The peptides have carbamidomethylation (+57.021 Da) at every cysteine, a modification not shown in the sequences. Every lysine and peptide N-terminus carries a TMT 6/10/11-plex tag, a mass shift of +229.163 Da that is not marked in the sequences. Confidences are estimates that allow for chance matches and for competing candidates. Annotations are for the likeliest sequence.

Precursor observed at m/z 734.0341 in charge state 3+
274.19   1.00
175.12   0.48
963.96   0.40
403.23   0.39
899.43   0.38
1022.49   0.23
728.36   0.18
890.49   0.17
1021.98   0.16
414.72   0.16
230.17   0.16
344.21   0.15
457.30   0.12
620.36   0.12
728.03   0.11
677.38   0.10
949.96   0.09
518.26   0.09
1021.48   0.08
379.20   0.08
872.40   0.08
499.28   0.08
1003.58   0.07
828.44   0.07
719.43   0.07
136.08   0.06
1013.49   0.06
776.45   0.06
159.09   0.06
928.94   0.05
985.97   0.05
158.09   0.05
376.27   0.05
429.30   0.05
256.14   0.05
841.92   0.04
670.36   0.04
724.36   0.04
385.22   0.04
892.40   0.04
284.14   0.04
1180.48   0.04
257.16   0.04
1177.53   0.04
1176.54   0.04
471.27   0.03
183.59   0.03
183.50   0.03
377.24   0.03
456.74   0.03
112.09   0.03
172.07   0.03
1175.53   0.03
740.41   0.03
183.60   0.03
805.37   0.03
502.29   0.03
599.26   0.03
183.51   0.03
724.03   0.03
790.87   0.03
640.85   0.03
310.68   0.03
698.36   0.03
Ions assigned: no ion series assigned
Candidate: none found
Neutral mass: 2199.080 Da

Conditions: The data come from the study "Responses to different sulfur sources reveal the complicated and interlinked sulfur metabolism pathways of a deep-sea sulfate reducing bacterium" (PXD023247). Source species: Oceanidesulfovibrio marinus. The sample: run type: fraction series; strain: CS1; material: cells. The sample was digested using trypsin. Run on Q Exactive Plus, fragmented with HCD.